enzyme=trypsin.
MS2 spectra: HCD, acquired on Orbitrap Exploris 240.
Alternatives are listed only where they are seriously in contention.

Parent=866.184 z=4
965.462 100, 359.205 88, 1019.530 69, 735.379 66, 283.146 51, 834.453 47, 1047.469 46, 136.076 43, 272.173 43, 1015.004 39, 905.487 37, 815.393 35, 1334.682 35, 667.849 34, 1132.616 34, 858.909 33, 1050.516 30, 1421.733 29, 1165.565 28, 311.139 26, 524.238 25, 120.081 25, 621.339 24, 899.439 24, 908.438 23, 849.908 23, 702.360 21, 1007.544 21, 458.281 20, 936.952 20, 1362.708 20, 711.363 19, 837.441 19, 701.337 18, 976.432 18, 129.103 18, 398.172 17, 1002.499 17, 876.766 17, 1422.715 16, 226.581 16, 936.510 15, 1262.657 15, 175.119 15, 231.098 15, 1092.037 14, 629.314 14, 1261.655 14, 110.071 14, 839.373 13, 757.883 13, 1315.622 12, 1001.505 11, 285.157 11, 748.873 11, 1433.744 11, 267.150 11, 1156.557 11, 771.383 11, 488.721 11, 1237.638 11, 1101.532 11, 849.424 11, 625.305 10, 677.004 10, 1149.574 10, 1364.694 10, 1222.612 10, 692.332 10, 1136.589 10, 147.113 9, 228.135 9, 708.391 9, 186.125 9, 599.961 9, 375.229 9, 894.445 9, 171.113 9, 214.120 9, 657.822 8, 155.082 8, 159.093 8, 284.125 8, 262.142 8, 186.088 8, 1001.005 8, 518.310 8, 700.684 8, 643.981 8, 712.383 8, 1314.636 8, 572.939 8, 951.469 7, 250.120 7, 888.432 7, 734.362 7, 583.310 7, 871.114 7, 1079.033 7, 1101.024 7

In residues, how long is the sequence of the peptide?
33 residues.

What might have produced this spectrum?
RSAEYMTHAPLGSLN[+0.9840]SVGGVATEINAVNYVSPR (confidence 0.98)

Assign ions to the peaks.
* 110.071 = immonium H
* 136.076 = immonium Y
* 171.113 = internal-LG
* 175.119 = y1+
* 186.088 = internal-NA
* 186.125 = internal-VN-CO
* 214.120 = internal-VN
* 228.135 = internal-IN
* 231.098 = internal-TE
* 272.173 = y2+
* 285.157 = internal-NAV
* 359.205 = y3+
* 458.281 = y4+
* 488.721 = b8++
* 524.238 = b9++
* 572.939 = b16+++
* 583.310 = internal-PLGSLN[+0.9840]
* 621.339 = y5+
* 629.314 = b11++
* 643.981 = b19+++
* 657.822 = b12++
* 677.004 = b20+++
* 692.332 = b13-H2O++
* 700.684 = b21+++
* 701.337 = b13++
* 734.362 = b22+++
* 735.379 = y6+
* 748.873 = b14-H2O++
* 757.883 = b14++
* 815.393 = b15++
* 834.453 = y7+
* 839.373 = b7+
* 849.908 = b16-H2O++
* 858.909 = b16++
* 876.766 = b26+++
* 899.439 = b17-H2O++
* 905.487 = y8+
* 908.438 = b17++
* 936.952 = b18++
* 965.462 = b19++
* 976.432 = b8+
* 1001.505 = y9-H2O+
* 1002.499 = y9-NH3+
* 1015.004 = b20++
* 1019.530 = y9+
* 1047.469 = b9+
* 1050.516 = b21++
* 1092.037 = b22-H2O++
* 1101.024 = b22++
* 1101.532 = b22++ isotope
* 1132.616 = y10+
* 1156.557 = b23-H2O++
* 1165.565 = b23++
* 1261.655 = y11+
* 1262.657 = y11+ isotope
* 1314.636 = b12+
* 1362.708 = y12+
* 1433.744 = y13+

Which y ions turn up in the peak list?
y1, y2, y3, y4, y5, y6, y7, y8, y9, y10, y11, y12 and y13.

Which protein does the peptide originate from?
Photosystem II CP43 reaction center protein (psbC, P56778), residues 391 to 423.

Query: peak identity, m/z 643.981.
m/z 643.981, ion b19+++, the first 19 residues (RSAEYMTHAPLGSLNSVGG), charge 3+.